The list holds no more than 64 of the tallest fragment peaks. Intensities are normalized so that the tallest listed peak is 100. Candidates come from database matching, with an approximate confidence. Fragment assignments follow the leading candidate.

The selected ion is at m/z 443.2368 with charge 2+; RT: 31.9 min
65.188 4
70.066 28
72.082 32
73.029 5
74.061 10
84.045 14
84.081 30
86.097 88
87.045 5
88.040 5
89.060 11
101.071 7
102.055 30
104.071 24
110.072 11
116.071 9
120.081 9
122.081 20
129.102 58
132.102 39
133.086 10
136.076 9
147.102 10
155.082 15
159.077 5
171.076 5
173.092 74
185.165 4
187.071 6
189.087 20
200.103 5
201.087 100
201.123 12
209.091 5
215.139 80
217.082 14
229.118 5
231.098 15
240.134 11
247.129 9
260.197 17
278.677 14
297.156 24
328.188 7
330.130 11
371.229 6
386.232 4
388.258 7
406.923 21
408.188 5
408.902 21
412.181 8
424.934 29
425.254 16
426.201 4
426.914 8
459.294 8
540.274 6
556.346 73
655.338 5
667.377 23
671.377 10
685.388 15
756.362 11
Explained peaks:
  70.066 immonium P
  84.045 immonium E-H2O
  84.081 immonium K-NH3
  86.097 immonium L/I
  101.071 immonium Q
  102.055 immonium E
  132.102 y1
  173.092 a2
  200.103 int(AQ)
  201.087 b2
  260.197 y2
  278.677 y5++
  297.156 int(PAQ)
  330.130 b3
  371.229 y3-NH3
  388.258 y3
  425.254 int(PAQK)
  426.201 int(EPAQ)
  459.294 y4
  556.346 y5
  667.377 y6-H2O
  685.388 y6
Best hit: AEEPAQKL
Match confidence: 0.99
Could also be: nothing close
Modified residues: none; Chemical formula: C38H64N10O14; Calculated mass: 884.4603 Da; Intensity explained: 52%; Bond coverage: 6 of 7; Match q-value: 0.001

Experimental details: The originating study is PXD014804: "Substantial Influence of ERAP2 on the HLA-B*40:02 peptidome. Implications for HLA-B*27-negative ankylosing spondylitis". The sample material stems from Homo sapiens. Sample conditions: strain: HMy2.C1R transfected with HLA-B*40:02; material: B lymphoblastoid cells; extract: HLA class I-bound peptides (W6/32 immunoaffinity, acid elution). No enzymatic digestion preceded the measurement of these peptides. MS instrument: Q Exactive | fragmentation: HCD.